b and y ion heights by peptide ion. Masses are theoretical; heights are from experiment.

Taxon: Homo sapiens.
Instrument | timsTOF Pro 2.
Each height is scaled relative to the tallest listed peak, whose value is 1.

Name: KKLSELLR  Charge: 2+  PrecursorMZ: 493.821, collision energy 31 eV
858.541 (int. 0.24) [y7]; 812.524 (int. 0.02) [b7]
730.446 (int. 1.00) [y6]; 699.440 (int. 0.06) [b6]
617.362 (int. 0.36) [y5]; 530.330 (int. 0.07) [y4]
457.313 (int. 0.02) [b4]; 401.287 (int. 0.22) [y3]
370.281 (int. 0.04) [b3]; 257.197 (int. 0.10) [b2]

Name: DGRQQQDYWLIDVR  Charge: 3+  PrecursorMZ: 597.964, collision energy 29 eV
1177.502 (int. 0.24) [b9]; 991.423 (int. 0.66) [b8]
964.525 (int. 0.10) [y7]; 828.359 (int. 0.36) [b7]
810.418 (int. 0.10) [y12 2+]; 801.462 (int. 0.28) [y6]
713.333 (int. 0.14) [b6]; 668.338 (int. 0.20) [y10 2+]
645.797 (int. 1.00) [b10 2+]; 615.382 (int. 0.70) [y5]
589.255 (int. 0.23) [b9 2+]; 585.274 (int. 0.11) [b5]
540.280 (int. 0.11) [y8 2+]; 502.298 (int. 0.26) [y4]
496.215 (int. 0.26) [b8 2+]; 457.215 (int. 0.11) [b4]
389.214 (int. 0.21) [y3]; 308.195 (int. 0.48) [y5 2+]
293.141 (int. 0.35) [b5 2+]; 274.187 (int. 0.45) [y2]

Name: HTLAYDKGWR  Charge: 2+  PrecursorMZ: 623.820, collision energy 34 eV
1109.574 (int. 0.27) [y9]; 1008.526 (int. 0.50) [y8]
895.442 (int. 0.76) [y7]; 824.405 (int. 0.31) [y6]
661.342 (int. 0.35) [y5]; 546.315 (int. 0.60) [y4]
423.235 (int. 0.54) [b4]; 418.220 (int. 0.76) [y3]
352.198 (int. 0.25) [b3]; 239.114 (int. 1.00) [b2]

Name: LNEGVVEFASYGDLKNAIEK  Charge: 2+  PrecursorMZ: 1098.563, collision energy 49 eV
1455.748 (int. 0.11) [y13]; 1308.679 (int. 0.23) [y12]
1237.642 (int. 0.23) [y11]; 1209.579 (int. 0.27) [b11]
987.547 (int. 0.38) [y9]; 888.446 (int. 0.58) [b8]
702.414 (int. 1.00) [y6]; 574.320 (int. 0.27) [y5]
513.267 (int. 0.30) [b5]; 460.277 (int. 0.70) [y4]
414.198 (int. 0.28) [b4]; 389.239 (int. 0.28) [y3]
357.177 (int. 0.13) [b3]

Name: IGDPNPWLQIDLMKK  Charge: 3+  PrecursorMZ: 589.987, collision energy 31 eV
1385.761 (int. 0.28) [y11]; 1271.718 (int. 0.28) [y10]
875.502 (int. 0.58) [y7]; 747.443 (int. 0.97) [y6]
741.911 (int. 1.00) [y12 2+]; 497.235 (int. 0.86) [b5]

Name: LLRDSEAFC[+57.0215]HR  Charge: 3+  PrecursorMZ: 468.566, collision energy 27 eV
1021.416 (int. 0.09) [y8]; 785.415 (int. 0.17) [b7]
714.378 (int. 0.04) [b6]; 690.314 (int. 0.05) [y5]
645.804 (int. 0.17) [y10 2+]; 619.277 (int. 0.27) [y4]
589.262 (int. 0.35) [y9 2+]; 585.336 (int. 0.10) [b5]
498.303 (int. 0.10) [b4]; 472.209 (int. 1.00) [y3]
393.211 (int. 0.18) [b7 2+]; 383.277 (int. 0.17) [b3]
357.693 (int. 0.10) [b6 2+]; 312.178 (int. 0.17) [y2]

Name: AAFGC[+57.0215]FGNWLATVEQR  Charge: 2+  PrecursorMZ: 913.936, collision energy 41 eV
1537.722 (int. 0.46) [y13]; 1480.700 (int. 0.38) [y12]
1320.670 (int. 0.34) [y11]; 1173.601 (int. 0.20) [y10]
1002.537 (int. 0.36) [y8]; 816.457 (int. 0.18) [y7]
703.373 (int. 0.98) [y6]; 632.336 (int. 0.74) [y5]
531.289 (int. 0.52) [y4]; 507.202 (int. 0.80) [b5]
432.220 (int. 1.00) [y3]

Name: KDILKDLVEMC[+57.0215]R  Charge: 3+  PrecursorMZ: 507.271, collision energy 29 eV
1050.507 (int. 0.14) [y8]; 922.412 (int. 0.41) [y7]
807.385 (int. 0.46) [y6]; 713.419 (int. 0.55) [b6]
696.355 (int. 0.28) [y11 2+]; 694.301 (int. 0.39) [y5]
638.841 (int. 0.66) [y10 2+]; 598.392 (int. 0.24) [b5]
595.233 (int. 1.00) [y4]; 525.757 (int. 0.69) [y8 2+]
466.190 (int. 0.59) [y3]; 463.289 (int. 0.66) [b8 2+]
357.213 (int. 0.31) [b3]; 335.150 (int. 0.31) [y2]

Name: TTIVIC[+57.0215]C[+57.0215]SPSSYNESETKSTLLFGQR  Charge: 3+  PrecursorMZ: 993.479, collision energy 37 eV
1609.818 (int. 0.51) [y14]; 1388.668 (int. 0.32) [y24 2+]
1332.126 (int. 0.18) [y23 2+]; 1282.591 (int. 1.00) [y22 2+]
1226.049 (int. 0.90) [y21 2+]; 1150.658 (int. 0.34) [y10]
1146.034 (int. 0.81) [y20 2+]; 1123.501 (int. 0.19) [b20 2+]
1066.019 (int. 0.72) [y19 2+]; 1022.503 (int. 0.32) [y18 2+]
935.432 (int. 0.57) [b8]; 921.515 (int. 0.32) [y8]
886.944 (int. 0.54) [y15 2+]; 834.483 (int. 0.53) [y7]
805.413 (int. 0.72) [y14 2+]; 733.436 (int. 0.16) [y6]
688.370 (int. 0.99) [b6]; 620.352 (int. 0.41) [y5]
528.339 (int. 0.32) [b5]; 415.255 (int. 1.00) [b4]
360.199 (int. 0.34) [y3]; 316.187 (int. 0.78) [b3]

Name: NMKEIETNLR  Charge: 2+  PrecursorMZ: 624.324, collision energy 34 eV
1002.558 (int. 0.98) [y8]; 874.463 (int. 1.00) [y7]
745.420 (int. 0.20) [y6]; 745.355 (int. 0.22) [b6]
632.336 (int. 0.83) [y5]; 616.312 (int. 0.63) [b5]
503.294 (int. 0.46) [y4]; 503.228 (int. 0.81) [b4]